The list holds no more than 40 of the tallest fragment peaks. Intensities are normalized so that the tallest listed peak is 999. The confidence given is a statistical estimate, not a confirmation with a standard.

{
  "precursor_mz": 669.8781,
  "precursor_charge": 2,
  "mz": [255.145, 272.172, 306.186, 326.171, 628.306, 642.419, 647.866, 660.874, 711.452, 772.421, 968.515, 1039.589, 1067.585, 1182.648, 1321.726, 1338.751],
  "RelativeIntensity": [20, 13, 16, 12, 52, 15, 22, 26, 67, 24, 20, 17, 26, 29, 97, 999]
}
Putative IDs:
1. RTTGPDIGVAVPR (prob. 90%)
PTMs: none; Formula: C57H99N19O18; Calculated monoisotopic mass: 1337.7415 Da; Error: +0.1 ppm; Protein: DNA-directed RNA polymerase I subunit RPA190 (RPA190, P10964); Organism: Saccharomyces cerevisiae; Observed mass: 1337.742 Da; Residues the ladder does not order: T2-D6, I7-A10, P12-R13
Fragment matches:
- 1338.751: prec
- 711.452: y7
- 628.306: b6
- 1182.648: y12
- 660.874: prec-18^2
- 1067.585: b11
- 255.145: y2-17
- 968.515: b10
- 1039.589: a11
- 272.172: y2

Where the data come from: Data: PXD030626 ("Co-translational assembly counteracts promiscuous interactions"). The sample material stems from Saccharomyces cerevisiae. Recorded for this sample: material: affinity pull-down eluate. Protein digestion was performed with trypsin. These spectra were measured on Orbitrap Fusion Lumos. Fragment peaks have been charge-reduced to 1+ wherever their charge could be determined.